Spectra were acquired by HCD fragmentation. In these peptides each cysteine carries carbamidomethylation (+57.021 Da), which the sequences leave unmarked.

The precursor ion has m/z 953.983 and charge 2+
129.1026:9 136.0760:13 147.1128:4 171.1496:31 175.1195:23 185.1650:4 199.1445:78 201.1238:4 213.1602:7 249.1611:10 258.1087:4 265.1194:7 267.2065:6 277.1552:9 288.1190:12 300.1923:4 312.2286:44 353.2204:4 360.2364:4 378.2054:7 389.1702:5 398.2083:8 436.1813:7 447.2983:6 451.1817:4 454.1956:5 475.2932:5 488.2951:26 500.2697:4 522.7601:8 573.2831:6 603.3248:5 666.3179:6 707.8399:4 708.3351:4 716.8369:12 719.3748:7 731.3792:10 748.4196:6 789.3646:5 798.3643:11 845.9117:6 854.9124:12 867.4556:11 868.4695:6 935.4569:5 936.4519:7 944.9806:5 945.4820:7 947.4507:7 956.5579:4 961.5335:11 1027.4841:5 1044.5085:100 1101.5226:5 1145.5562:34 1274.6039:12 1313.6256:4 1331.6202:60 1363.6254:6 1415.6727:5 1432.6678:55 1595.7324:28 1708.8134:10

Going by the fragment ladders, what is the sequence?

The neutral mass is 1905.951 Da for the 2+ precursor at m/z 953.983.

The y ions, taken from the C-terminus, build up from water plus a proton (19.018):
y1 175.1195: +156.1017 = R
y3 360.2364: +185.1169 = possibly G + K
y4 488.2951: +128.0587 = Q
y5 603.3248: +115.0297 = D
y6 731.3792: +128.0544 = Q
y8 947.4507: +216.0715 = possibly D + T, or E + S
y9 1044.5085: +97.0578 = P
y10 1145.5562: +101.0477 = T
y11 1274.6039: +129.0477 = E
y12 1331.6202: +57.0163 = G
y13 1432.6678: +101.0476 = T
y14 1595.7324: +163.0646 = Y
y15 1708.8134: +113.0810 = L/I
Intact peptide (MH+) less the final y ion: 198.15 = tentatively V + V

b ions in order from the N-terminus, measured from a proton (1.007):
b2 199.1445: +198.1372 = tentatively V + V
b3 312.2286: +113.0841 = L/I
b4 475.2932: +163.0646 = Y

Combined: [gap 198.1372]LYTGETP[gap 216.0715]QDQ[gap 185.1169]R. These steps give only the mass of each gap. L = Leu or Ile.

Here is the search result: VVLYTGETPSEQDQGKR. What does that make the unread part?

198.1372 Da is VV, whose residues add up to 198.137.
216.0715 Da is SE, whose residues add up to 216.075.
185.1169 Da is GK, whose residues add up to 185.116.
Total: 1905.943 Da calculated, 1905.951 Da from the precursor.

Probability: 99%
Peak labels: 175.1195 is y_1, 360.2364 is y_3, 488.2951 is y_4, 603.3248 is y_5, 731.3792 is y_6, 947.4507 is y_8, 1044.5085 is y_9, 522.7601 is y_9 2+, 1145.5562 is y_10, 573.2831 is y_10 2+, 1274.6039 is y_11, 1331.6202 is y_12, 666.3179 is y_12 2+, 1432.6678 is y_13, 716.8369 is y_13 2+, 1595.7324 is y_14, 798.3643 is y_14 2+, 1708.8134 is y_15, 854.9124 is y_15 2+, 199.1445 is b_2, 312.2286 is b_3, 475.2932 is b_4, 1027.4841 is y_9-NH3, 707.8399 is y_13-H2O 2+, 789.3646 is y_14-H2O 2+, 845.9117 is y_15-H2O 2+, 171.1496 is a_2, 447.2983 is a_4, 944.9806 is parent-H2O 2+, 185.1650 is int(VL-CO), 213.1602 is int(VL), 249.1611 is int(LY-CO), 258.1087 is int(EQ), 265.1194 is int(YT), 277.1552 is int(LY), 288.1190 is int(TGE), 378.2054 is int(LYT), 389.1702 is int(TGET), 451.1817 is int(YTGE), 136.0760 is immonium Y, 708.3351 is y_13-H2O 2+ 13C, 945.4820 is parent-H2O 2+ 13C